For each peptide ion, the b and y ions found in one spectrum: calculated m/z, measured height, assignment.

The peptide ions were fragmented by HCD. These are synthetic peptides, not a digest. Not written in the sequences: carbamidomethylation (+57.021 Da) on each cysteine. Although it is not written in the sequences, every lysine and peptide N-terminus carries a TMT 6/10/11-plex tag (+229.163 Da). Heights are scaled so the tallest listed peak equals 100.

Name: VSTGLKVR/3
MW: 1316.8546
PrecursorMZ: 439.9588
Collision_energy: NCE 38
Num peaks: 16
175.119 63 y1
274.187 6 y2
329.239 18 b1
372.768 3 y4^2
401.279 5 y5^2
416.271 14 b2
451.803 5 y6^2
495.319 42 y7^2
517.318 7 b3
522.845 100 b6^2
574.340 46 b4
631.445 2 y3
687.424 10 b5
801.551 3 y5
902.598 4 y6
989.630 14 y7

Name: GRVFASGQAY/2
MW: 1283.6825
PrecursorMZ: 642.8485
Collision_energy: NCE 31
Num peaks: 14
182.081 21 y1
253.118 14 y2
380.737 3 b5^2
424.253 4 b6^2
443.293 3 b2
452.764 10 b7^2
516.793 100 b8^2
552.312 59 b9^2
689.430 2 b4
760.467 4 b5
847.499 5 b6
904.520 13 b7
1032.579 21 b8
1103.616 6 b9

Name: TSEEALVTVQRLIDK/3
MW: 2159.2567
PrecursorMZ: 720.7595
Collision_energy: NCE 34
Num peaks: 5
376.276 100 y1
491.303 17 y2
717.471 17 y4
722.404 17 b11^2
893.001 83 b14^2

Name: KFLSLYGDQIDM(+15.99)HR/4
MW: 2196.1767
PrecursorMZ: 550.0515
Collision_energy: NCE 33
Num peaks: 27
156.593 1 y2^2
175.119 11 y1
230.110 5 y3^2
287.624 5 y4^2
294.218 2 b1^2
312.178 8 y2
344.166 6 y5^2
367.752 4 b2^2
408.195 2 y6^2
424.294 10 b3^2
459.213 11 y3
465.709 2 y7^2
467.810 43 b4^2
494.219 2 y8^2
524.352 100 b5^2
574.240 46 y4
605.884 35 b6^2
634.394 33 b7^2
687.324 18 y5
691.908 89 b8^2
734.497 1 b2
755.937 34 b9^2
815.383 3 y6
869.993 4 b11^2
934.613 1 b4
987.431 2 y8
1047.697 1 b5

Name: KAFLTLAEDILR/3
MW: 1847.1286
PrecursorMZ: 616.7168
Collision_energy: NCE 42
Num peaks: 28
175.119 97 y1
288.203 13 y2
294.218 26 b1^2
329.736 46 b2^2
401.287 100 y3
403.270 92 b3^2
459.812 59 b4^2
510.336 88 b5^2
516.314 26 y4
566.878 46 b6^2
587.428 12 b1
602.397 32 b7^2
645.357 10 y5
658.465 6 b2
666.918 15 b8^2
716.394 30 y6
724.432 63 b9^2
780.974 1 b10^2
805.534 10 b3
829.478 19 y7
837.516 3 b11^2
918.618 6 b4
930.525 25 y8
1019.665 6 b5
1043.609 12 y9
1190.678 7 y10
1261.715 11 y11
1447.856 4 b9

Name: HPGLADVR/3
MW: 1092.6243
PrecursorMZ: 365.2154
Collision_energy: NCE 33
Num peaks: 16
175.119 16 y1
184.118 6 b1^2
232.645 5 b2^2
261.155 21 b3^2
274.187 100 y2
317.697 3 b4^2
353.216 1 b5^2
364.208 3 y7^2
367.229 70 b1
389.214 6 y3
410.729 2 b6^2
460.251 11 y4
521.303 12 b3
573.336 9 y5
630.357 26 y6
727.410 2 y7

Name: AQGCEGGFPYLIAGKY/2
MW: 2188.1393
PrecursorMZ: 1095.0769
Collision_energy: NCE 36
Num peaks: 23
301.207 61 b1
429.266 54 b2
486.287 15 b3
539.339 28 y2
596.361 81 y3
646.318 22 b4
667.398 100 y4
775.361 34 b5
780.482 40 y5
832.382 23 b6
889.404 61 b7
893.566 20 y6
1004.540 13 b15^2
1036.472 83 b8
1056.629 5 y7
1133.525 4 b9
1153.682 44 y8
1296.588 20 b10
1300.750 3 y9
1357.772 4 y10
1409.672 13 b11
1414.793 6 y11
1522.756 5 b12

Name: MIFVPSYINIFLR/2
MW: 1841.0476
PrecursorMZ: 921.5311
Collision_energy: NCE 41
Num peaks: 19
175.119 38 y1
288.203 6 y2
361.211 100 b1
435.271 7 y3
474.295 73 b2
548.355 6 y4
621.363 78 b3
662.398 5 y5
720.432 51 b4
775.482 3 y6
904.516 10 b6
938.546 2 y7
1025.578 5 y8
1067.580 8 b7
1122.631 47 y9
1221.699 15 y10
1294.707 3 b9
1368.767 16 y11
1481.851 11 y12

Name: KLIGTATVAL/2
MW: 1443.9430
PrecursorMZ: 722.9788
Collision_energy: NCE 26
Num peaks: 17
132.102 2 y1
203.139 8 y2
302.207 2 y3
403.255 1 y4
486.336 9 b5^2
521.855 26 b6^2
572.379 100 b7^2
587.428 3 b1
621.913 87 b8^2
657.431 78 b9^2
700.512 2 b2
813.596 3 b3
870.618 1 b4
971.665 2 b5
1042.703 3 b6
1143.750 3 b7
1242.819 1 b8

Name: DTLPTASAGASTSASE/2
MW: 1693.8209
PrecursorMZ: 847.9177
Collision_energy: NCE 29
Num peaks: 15
148.060 17 y1
235.092 35 y2
306.130 10 y3
345.197 55 b1
446.245 18 b2
559.329 100 b3
581.241 8 y6
757.429 30 b5
828.466 56 b6
915.498 34 b7
986.536 38 b8
1043.557 31 b9
1114.594 45 b10
1201.626 21 b11
1302.674 10 b12

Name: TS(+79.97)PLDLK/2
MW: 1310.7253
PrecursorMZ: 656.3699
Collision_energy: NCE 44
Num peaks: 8
331.218 34 b1
376.276 73 y1
489.360 100 y2
498.216 3 b2
604.387 25 y3
717.471 6 y4
814.524 30 y5
823.380 2 b5